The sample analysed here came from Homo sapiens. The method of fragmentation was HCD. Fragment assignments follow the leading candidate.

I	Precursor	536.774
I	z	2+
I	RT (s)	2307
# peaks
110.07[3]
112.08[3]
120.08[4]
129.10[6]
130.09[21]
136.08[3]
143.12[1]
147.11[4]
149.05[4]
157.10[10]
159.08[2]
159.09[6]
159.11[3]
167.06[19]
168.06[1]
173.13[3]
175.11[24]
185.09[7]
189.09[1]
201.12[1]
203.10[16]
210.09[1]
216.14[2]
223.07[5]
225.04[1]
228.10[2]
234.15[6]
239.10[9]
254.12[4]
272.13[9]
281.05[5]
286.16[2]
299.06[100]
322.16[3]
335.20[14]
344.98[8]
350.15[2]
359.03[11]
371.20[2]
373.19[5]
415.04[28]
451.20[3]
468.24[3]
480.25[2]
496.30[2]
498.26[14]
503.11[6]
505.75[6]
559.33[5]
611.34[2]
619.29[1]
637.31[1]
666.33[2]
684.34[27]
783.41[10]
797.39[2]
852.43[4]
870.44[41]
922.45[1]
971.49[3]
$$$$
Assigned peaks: y1 at 147.11; y2 at 234.15; y3 at 335.20; y4 at 498.26; y5 at 684.34; y6 at 783.41; y7 at 870.44; y8 at 971.49; b2 at 203.10; y1-18 at 129.10; y1-17 at 130.09; y2-18 at 216.14; y4-18 at 480.25; y5-18 at 666.33; y7-18 at 852.43; b2-18 at 185.09; b3-18 at 272.13; b4-18 at 371.20; a2 at 175.11; internal TS at 189.09; internal VW at 286.16; internal WY-28 at 322.16; internal WY at 350.15; internal SVW at 373.19; internal WYT at 451.20; immonium Y at 136.08; immonium W at 159.09
Peptide: TTSVWYTSK
Estimated confidence: 0.99
Molecular formula: C49H73N11O16 | Matched intensity: 48% | Neutral mass: 1071.533 Da | Stretches of unproven order: none